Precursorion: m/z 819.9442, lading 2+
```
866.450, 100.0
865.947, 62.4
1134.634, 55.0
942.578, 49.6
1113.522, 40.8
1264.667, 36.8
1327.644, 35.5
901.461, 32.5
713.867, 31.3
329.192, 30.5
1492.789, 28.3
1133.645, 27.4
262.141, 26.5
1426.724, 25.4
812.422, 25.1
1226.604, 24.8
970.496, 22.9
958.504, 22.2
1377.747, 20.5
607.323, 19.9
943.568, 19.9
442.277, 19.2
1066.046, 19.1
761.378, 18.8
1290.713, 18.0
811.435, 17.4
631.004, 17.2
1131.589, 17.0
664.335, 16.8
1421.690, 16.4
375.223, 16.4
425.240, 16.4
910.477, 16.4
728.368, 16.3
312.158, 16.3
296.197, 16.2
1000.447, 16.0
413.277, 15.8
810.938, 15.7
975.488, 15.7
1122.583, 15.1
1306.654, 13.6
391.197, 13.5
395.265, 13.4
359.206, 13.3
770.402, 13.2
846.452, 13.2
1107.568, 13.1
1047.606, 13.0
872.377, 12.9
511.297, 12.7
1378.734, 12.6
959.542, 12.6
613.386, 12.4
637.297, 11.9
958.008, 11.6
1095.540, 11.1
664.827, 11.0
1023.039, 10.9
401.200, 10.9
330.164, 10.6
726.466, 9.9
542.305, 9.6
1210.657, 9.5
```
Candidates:
#1 VLVTLLQTMQDLDK, carrying a sodium ion in place of a proton (+21.982 Da) at an undetermined site	strong
Protein match: acetyl-CoA C-acetyltransferase (MXAN_3791, Q1D5V0); Taxon: Myxococcus xanthus; Precursor neutral mass: 1637.874 Da
Annotation: y2 at 262.141, y3 at 375.223, b4-H2O at 395.265, b4 at 413.277, y11++ at 664.335, y12++ at 713.867, y13++ at 770.402, prec-H2O++ at 810.938, prec-NH3++ at 811.435, y7 at 872.377, y8 at 1000.447, y9 at 1113.522, y10 at 1226.604, b11 at 1264.667, y11 at 1327.644, b12 at 1377.747, y12 at 1426.724, b13 at 1492.789

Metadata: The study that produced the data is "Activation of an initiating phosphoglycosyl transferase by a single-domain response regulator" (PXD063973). organism=Myxococcus xanthus DK 1622. Sample details: strain: DK1622 background; material: cells. Digestion of the proteins employed trypsin. For these measurements the instrument was Orbitrap Exploris 480 and fragmentation was done by HCD.